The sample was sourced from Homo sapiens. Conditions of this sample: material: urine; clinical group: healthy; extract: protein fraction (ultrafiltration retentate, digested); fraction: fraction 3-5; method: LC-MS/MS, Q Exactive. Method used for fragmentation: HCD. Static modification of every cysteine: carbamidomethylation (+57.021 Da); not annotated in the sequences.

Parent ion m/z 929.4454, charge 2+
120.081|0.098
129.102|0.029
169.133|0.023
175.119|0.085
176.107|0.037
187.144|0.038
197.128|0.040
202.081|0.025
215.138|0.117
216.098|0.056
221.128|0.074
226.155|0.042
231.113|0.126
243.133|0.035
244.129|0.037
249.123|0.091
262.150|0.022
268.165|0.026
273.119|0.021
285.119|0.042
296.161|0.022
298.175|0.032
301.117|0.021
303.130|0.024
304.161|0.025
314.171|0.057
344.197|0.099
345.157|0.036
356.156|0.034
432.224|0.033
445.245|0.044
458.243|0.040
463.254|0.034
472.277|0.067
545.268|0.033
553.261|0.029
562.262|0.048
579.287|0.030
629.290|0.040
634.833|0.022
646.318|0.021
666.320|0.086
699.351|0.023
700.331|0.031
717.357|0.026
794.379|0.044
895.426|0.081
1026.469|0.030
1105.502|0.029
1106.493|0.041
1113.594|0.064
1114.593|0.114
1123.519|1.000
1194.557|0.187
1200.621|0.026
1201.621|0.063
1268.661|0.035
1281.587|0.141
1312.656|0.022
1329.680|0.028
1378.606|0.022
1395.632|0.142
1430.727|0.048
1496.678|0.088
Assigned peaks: 175.119 y1 | 304.161 y2 | 432.224 y3 | 579.287 y4 | 666.320 y5 | 794.379 y6 | 895.426 y7 | 1026.469 y8 | 1123.519 y9 | 562.262 y9++ | 1194.557 y10 | 1281.587 y11 | 1395.632 y12 | 1496.678 y13 | 249.123 b2 | 463.254 b4 | 1105.502 y9-H2O | 1106.493 y9-NH3 | 553.261 y9-H2O++ | 1378.606 y12-NH3 | 231.113 b2-H2O | 344.197 b3-H2O | 445.245 b4-H2O | 646.318 b6-H2O | 717.357 b7-H2O | 221.128 a2 | 187.144 int TL-CO | 197.128 int TL-H2O | 202.081 int NS | 215.138 int TL | 216.098 int TN | 273.119 int NSA | 285.119 int TNS-H2O | 303.130 int TNS | 120.081 imm. F
First choice: FTLTNSAPMTQSFQER 99%
Mods: none | Precursor error: +1.9 ppm | Share of listed intensity explained: 74% | From protein: Endonuclease domain-containing 1 protein (ENDOD1, O94919) | Protein positions: 158-173 | Taxon: Homo sapiens | Neutral mass: 1856.876 Da | Stretches of unproven order: F1-T2